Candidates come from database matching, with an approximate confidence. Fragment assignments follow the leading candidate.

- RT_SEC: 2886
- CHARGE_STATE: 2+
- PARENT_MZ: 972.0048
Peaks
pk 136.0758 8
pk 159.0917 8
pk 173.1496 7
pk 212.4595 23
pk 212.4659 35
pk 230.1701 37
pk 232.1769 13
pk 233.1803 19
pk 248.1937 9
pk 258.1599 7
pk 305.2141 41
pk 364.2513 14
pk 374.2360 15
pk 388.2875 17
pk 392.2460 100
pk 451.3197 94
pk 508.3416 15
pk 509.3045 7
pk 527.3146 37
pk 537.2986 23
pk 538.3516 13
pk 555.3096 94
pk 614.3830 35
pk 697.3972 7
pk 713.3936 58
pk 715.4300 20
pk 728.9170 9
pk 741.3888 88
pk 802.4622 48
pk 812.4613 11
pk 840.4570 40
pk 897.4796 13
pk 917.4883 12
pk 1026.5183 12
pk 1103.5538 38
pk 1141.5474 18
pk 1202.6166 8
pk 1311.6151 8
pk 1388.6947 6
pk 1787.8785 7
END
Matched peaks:
mz,ion
136.08,Imm-Y
159.09,Imm-W
305.21,whole tag
364.25,a1
392.25,b1
451.32,y1
527.31,a2
537.30,b2-H2O
555.31,b2
614.38,y2
713.39,a3
715.43,y3
741.39,b3
802.46,y4
812.46,a4
840.46,b4
897.48,b5
917.49,y5
1026.52,b6
1103.55,y7
1141.55,b7
1202.62,y8
1311.62,b9-H2O
1388.69,y9
Interpretation: (+304.21)-SYWVGEDSTYK(+304.21)
Match confidence: almost certain
Modified residues: a TMTpro tag on the N-terminus and a TMTpro tag on K11 | Chemical formula: C77[13C]14H133N15[15N]4O27 | Calculated monoisotopic mass: 1941.9969 Da | Mass error: -1.0 ppm | Share of listed intensity explained: 78% | Bonds covered: 10 of 10 | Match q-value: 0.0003 | Order not fixed by the main ion series: none

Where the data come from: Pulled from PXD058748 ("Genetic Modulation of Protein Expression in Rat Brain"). The sample originates from Rattus norvegicus. Peptides were produced with trypsin as the protease. MS/MS on Orbitrap Fusion, fragmentation by HCD.